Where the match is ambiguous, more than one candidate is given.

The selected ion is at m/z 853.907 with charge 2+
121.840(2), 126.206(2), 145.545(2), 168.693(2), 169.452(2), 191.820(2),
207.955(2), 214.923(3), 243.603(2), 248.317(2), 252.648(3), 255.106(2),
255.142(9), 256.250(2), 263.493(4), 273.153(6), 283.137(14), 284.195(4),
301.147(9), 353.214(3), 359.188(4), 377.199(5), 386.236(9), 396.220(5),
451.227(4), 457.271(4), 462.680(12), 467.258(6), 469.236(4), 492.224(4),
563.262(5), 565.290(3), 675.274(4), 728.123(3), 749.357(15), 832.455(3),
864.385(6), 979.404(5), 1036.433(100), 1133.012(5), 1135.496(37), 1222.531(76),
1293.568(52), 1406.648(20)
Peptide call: GGSVLASVGDDSVADETK [0.99]
Mods: none
Chemical formula: C69H115N19O31
Theoretical neutral mass: 1705.8006 Da
Intensity explained: 79%
Cleavages seen: 11 of 17
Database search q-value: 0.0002
Residues the ladder does not order: G1-V4, S12-V13, E16-K18
Explained peaks: 1036.43: y10, 1222.53: y12, 1293.57: y13, 1135.50: y11, 1406.65: y14, 749.36: y7, 283.14: b4-H2O, 301.15: b4, 467.26: b6-H2O, 864.39: y8, 273.15: a4, 979.40: y9, 396.22: b5-H2O, 377.20: y3, 563.26: y5, 284.20: VLA internal, 492.22: y4, 359.19: y3-H2O

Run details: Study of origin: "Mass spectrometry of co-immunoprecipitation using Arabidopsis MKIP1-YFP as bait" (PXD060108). The sample analysed here came from Arabidopsis thaliana. Soluble leaf proteins immunoprecipitated with anti-YFP µMACS beads; TCA precipitation, microwave trypsin digestion, optional Phoenix cleanup; nanoAcquity C18 90-min gradient, Q Exactive DDA top12 HCD; MaxQuant. Sample conditions: strain: Col-0; extract: anti-YFP co-immunoprecipitate. For digestion, trypsin was used. The peptides were measured on Q Exactive. The software merged each recognised isotope cluster into one peak at charge 1.